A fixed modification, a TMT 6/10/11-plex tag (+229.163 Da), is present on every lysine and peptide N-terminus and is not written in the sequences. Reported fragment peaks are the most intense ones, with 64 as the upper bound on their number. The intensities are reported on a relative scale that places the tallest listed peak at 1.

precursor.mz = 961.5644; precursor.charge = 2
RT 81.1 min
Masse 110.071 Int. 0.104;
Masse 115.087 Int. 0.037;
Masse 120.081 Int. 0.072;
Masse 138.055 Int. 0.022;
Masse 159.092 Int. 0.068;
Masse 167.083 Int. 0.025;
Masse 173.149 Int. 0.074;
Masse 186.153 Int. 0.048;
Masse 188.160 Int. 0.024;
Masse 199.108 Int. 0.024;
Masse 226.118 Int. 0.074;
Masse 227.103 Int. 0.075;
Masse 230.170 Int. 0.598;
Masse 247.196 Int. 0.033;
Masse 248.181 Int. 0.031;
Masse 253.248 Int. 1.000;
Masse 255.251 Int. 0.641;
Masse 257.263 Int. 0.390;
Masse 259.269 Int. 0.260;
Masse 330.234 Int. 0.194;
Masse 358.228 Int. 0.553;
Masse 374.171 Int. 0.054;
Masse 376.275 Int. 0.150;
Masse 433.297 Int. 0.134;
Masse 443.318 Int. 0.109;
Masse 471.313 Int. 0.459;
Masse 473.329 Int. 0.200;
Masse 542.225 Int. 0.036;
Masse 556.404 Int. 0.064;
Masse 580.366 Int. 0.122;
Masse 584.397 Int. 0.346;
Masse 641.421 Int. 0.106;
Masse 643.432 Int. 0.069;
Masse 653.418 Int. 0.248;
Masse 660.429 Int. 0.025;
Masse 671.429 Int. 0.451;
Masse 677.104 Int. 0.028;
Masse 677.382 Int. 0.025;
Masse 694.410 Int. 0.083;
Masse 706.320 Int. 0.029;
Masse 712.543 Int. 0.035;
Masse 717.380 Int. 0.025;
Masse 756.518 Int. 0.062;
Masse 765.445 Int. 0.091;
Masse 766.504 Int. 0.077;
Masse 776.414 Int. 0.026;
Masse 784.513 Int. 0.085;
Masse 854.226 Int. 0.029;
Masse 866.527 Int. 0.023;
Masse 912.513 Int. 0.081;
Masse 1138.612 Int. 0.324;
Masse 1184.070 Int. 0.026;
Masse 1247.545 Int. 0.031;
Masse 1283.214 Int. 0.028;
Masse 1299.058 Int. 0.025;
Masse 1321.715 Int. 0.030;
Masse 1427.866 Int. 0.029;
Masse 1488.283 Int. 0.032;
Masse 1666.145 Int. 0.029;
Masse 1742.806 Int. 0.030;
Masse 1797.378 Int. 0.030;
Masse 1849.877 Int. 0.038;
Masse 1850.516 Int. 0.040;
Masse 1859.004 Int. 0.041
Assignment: QLLSIPEFANFGK
Estimated probability: 99%
Alternatives: none found
PTMs: only the fixed ones
Calculated monoisotopic mass: 1921.1079 Da
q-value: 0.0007
From protein: Coatomer subunit gamma (KIW84_074296, A0A9D4ZWN5)
Protein positions: 623-635
Taxon: Pisum sativum
Observed mass: 1921.114 Da
Residues whose order the peaks leave open: P6-E7
Fragment annotation: [(376.275, "y1"), (433.297, "y2"), (580.366, "y3"), (694.410, "y4"), (765.445, "y5"), (912.513, "y6"), (1138.612, "y8"), (358.228, "b1"), (471.313, "b2"), (584.397, "b3"), (671.429, "b4"), (784.513, "b5"), (677.382, "y4-NH3"), (653.418, "b4-H2O"), (766.504, "b5-H2O"), (330.234, "a1"), (443.318, "a2"), (556.404, "a3"), (643.432, "a4"), (756.518, "a5"), (199.108, "int PE-CO"), (227.103, "int PE"), (374.171, "int PEF"), (706.320, "int PEFANF"), (120.081, "immonium F"), (230.170, "tag ion")]

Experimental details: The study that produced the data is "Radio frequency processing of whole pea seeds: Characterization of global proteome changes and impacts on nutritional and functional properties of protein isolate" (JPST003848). The biological material was derived from Lathyrus oleraceus subsp. oleraceus. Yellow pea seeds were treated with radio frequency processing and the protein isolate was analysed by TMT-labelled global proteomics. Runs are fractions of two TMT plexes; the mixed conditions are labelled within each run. The sample: material: seed protein isolate. The peptides result from digestion with trypsin. Measured on Q Exactive.